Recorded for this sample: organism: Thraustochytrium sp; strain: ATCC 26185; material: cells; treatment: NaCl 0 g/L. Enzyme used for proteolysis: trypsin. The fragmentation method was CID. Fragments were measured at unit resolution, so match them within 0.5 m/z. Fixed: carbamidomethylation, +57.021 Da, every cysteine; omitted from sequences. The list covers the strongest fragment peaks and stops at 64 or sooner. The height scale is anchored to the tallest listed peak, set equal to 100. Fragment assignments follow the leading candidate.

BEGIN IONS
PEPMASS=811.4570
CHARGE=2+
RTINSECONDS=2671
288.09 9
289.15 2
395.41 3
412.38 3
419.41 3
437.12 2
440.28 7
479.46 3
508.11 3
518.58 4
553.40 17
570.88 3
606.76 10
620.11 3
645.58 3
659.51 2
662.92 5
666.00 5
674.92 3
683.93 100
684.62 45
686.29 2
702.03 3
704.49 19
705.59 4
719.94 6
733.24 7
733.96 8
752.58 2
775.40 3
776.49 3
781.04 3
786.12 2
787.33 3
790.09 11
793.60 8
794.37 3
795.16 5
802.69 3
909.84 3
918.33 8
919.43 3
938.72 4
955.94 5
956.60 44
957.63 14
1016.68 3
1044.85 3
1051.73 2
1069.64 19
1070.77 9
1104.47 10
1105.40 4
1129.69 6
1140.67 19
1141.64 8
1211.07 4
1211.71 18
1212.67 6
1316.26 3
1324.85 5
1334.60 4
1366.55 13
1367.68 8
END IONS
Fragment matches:
m/z 956.60: y8
m/z 1140.67: y10
m/z 704.49: y6
m/z 1069.64: y9
m/z 1211.71: y11
m/z 553.40: b6
m/z 606.76: y11++
m/z 1104.47: b11
m/z 1070.77: y9 M+1
m/z 288.09: y2
m/z 1141.64: y10 M+1
m/z 1212.67: y11 M+1
m/z 1324.85: y12
m/z 662.92: y12++
m/z 705.59: y6 M+1
m/z 518.58: y4
m/z 1334.60: b13
m/z 1105.40: b11 M+1
m/z 570.88: y10++
m/z 1051.73: y9-H2O
What it could be:
  ALILAALHDGETELR (0.99)
Modifications: none
Calculated mass: 1620.8835 Da
Precursor mass error: +9.8 ppm
Intensity explained: 40%
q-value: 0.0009